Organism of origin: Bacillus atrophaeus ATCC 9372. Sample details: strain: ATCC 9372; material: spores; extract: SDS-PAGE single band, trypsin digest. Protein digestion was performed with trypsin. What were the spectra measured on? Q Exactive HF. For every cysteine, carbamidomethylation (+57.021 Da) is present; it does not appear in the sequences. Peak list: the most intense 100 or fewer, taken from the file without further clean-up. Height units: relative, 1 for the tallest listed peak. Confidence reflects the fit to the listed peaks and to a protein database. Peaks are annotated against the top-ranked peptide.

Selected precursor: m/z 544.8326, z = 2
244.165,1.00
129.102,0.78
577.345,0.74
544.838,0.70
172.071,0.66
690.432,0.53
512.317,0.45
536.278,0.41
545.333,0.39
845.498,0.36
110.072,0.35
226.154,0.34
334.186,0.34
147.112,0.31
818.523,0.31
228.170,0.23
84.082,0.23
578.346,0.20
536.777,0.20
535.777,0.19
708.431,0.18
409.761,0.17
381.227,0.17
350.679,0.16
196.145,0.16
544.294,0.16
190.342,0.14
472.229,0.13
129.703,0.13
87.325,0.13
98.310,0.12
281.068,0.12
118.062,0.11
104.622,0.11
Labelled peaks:
y1 +K	147.112
y2 +P	244.165
y3 +H	381.227
y5 +PV	577.345
y6 +I	690.432
y7 +K	818.523
y7²⁺	409.761
b2 +GN	172.071
b5 +VKI	512.317
b7 +PV	708.431
b8 +H	845.498
y1-H2O	129.102
y2-H2O	226.154
internal VK	228.170
internal PVH	334.186
immonium K-NH3	84.082
immonium H	110.072
y5 13C	578.346
Assignment: GNVKIPVHPK, 0.99
Mods: none
Theoretical neutral mass: 1087.6502 Da
Protein's organism: Bacillus atrophaeus
Precursor neutral mass: 1087.651 Da